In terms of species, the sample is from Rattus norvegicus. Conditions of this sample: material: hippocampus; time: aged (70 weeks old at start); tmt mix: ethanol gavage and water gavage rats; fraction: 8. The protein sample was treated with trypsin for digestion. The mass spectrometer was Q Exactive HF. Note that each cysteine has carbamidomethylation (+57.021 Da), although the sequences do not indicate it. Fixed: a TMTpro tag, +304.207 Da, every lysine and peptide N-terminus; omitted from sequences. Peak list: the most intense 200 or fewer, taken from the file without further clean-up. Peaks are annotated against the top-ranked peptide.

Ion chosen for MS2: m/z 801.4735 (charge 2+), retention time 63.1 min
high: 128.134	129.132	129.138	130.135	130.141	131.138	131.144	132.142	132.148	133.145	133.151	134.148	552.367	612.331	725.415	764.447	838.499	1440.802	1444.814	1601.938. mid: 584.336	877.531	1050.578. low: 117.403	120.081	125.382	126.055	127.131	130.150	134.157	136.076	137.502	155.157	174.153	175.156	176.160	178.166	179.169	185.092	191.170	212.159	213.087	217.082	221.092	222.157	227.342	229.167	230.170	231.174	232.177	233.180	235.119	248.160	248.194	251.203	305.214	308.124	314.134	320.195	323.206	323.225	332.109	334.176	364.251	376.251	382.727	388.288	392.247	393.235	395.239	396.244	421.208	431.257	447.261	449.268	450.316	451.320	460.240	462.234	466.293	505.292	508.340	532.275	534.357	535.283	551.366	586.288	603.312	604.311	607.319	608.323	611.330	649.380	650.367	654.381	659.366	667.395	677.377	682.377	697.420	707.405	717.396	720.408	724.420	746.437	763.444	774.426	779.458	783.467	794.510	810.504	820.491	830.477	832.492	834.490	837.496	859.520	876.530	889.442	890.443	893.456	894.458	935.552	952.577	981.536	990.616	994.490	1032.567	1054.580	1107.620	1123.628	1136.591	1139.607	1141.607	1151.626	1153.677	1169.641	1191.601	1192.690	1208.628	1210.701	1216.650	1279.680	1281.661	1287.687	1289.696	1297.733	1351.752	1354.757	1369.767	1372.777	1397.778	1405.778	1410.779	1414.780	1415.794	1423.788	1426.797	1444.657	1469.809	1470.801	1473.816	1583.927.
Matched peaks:
- y4, 764.447
- parent, 1601.938
- b5, 838.499
- b4, 725.415
- reporter ion, 128.134
- reporter ion, 131.138
- reporter ion, 129.132
- reporter ion, 130.141
- reporter ion, 132.148
- reporter ion, 129.138
- reporter ion, 133.145
- reporter ion, 134.148
- reporter ion, 133.151
- reporter ion, 132.142
- reporter ion, 130.135
- reporter ion, 131.144
- b3, 612.331
- y2, 552.367
- y5, 877.531
- b7, 1050.578
- a3, 584.336
- y1, 451.320
- a5, 810.504
- a4, 697.420
- b1, 392.247
- intact tag, 305.214
- y6, 990.616
- b2, 449.268
- y8, 1210.701
- y4-H2O, 746.437
- y3, 667.395
- b8, 1151.626
- y7, 1153.677
- y3-NH3, 650.367
- a1, 364.251
- GYL internal, 334.176
- b5-H2O, 820.491
- y2-H2O, 534.357
- y3-H2O, 649.380
- y5-H2O, 859.520
- b4-H2O, 707.405
- PDT internal, 314.134
- Imm-Y, 136.076
- reporter ion, 127.131
- PD internal, 213.087
- GYLL internal, 447.261
- b2-H2O, 431.257
- DT internal, 217.082
- b6, 935.552
- GY internal, 221.092
- a8, 1123.628
- y4 2+, 382.727
- b7-H2O, 1032.567
- PD-CO internal, 185.092
- reporter ion, 134.157
- y8-H2O, 1192.690
Likeliest peptide: SGYLLPDTK [confident]
Mods: only the fixed ones
Formula: C61[13C]14H122N12[15N]4O21
Calculated mass: 1600.9322 Da
Matched intensity: 84%
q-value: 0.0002
Source protein: Endoplasmin (Hsp90b1, Q66HD0)
Taxon: Rattus norvegicus